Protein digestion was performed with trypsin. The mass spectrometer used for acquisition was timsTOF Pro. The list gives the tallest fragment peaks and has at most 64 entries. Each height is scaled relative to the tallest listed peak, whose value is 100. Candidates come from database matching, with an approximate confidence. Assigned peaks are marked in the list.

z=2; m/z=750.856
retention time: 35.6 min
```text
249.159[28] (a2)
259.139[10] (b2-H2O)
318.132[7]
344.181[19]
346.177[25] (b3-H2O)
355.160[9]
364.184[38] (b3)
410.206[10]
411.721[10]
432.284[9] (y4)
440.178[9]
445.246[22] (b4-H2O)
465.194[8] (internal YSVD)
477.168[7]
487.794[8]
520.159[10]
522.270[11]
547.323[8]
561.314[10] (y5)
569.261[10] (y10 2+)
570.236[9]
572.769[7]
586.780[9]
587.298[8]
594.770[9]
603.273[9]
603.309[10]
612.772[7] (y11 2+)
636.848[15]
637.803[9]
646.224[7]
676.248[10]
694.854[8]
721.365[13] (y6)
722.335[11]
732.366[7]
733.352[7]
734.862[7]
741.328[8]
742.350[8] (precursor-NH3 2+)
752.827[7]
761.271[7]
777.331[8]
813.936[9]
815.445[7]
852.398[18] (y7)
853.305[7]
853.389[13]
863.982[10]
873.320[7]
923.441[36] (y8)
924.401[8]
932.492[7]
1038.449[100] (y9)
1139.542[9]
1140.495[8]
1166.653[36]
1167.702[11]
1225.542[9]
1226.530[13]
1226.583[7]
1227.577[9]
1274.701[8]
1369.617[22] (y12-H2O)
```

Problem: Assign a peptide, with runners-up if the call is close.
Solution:
- LYSVDAMC[+57.0215]EATLK (confident)

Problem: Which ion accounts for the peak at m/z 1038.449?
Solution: The annotation at m/z 1038.449 is y9, which stands for the last 9 residues (DAMCEATLK), charge 1+.

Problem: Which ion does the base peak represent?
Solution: The peak at m/z 1038.449 is assigned to y9, which represents the last 9 residues (DAMCEATLK), charge 1+.